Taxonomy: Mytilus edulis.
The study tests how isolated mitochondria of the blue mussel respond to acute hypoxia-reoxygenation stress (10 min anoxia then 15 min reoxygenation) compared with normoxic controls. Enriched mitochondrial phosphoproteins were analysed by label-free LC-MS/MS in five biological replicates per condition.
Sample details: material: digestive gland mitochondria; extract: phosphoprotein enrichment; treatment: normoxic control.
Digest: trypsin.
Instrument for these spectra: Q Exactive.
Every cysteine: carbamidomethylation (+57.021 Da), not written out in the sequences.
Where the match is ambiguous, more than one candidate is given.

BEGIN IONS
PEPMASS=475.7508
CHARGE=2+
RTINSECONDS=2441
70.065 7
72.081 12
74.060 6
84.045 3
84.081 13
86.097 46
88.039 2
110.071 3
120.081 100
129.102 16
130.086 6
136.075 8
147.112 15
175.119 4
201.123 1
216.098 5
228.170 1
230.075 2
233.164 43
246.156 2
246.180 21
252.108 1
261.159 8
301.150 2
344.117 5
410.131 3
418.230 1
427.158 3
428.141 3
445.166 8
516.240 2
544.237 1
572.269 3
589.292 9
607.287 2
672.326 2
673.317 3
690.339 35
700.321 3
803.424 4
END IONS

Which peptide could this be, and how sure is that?
FLTNGGDVK
Probability: 99%

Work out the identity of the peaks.
- 147.112: y1 +K
- 246.180: y2 +V
- 418.230: y4 +GD
- 589.292: y6 +NG
- 690.339: y7 +T
- 803.424: y8 +L
- 261.159: b2 +FL
- 129.102: y1-H2O
- 130.086: y1-NH3
- 228.170: y2-H2O
- 572.269: y6-NH3
- 672.326: y7-H2O
- 673.317: y7-NH3
- 516.240: b5-NH3
- 233.164: a2
- 216.098: int. TN
- 230.075: int. GGD
- 344.117: int. NGGD
- 72.081: immonium V
- 74.060: immonium T
- 84.081: immonium K-NH3
- 86.097: immonium L/I
- 88.039: immonium D
- 120.081: immonium F

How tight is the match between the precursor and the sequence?
The theoretical value, m/z 475.7507, yields a relative error of +0.2 ppm.

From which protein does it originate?
SLC3A1 (MEDL_48134, A0A8S3TWK2), residues 37 to 45; the same sequence is also encoded elsewhere (other genes: 1).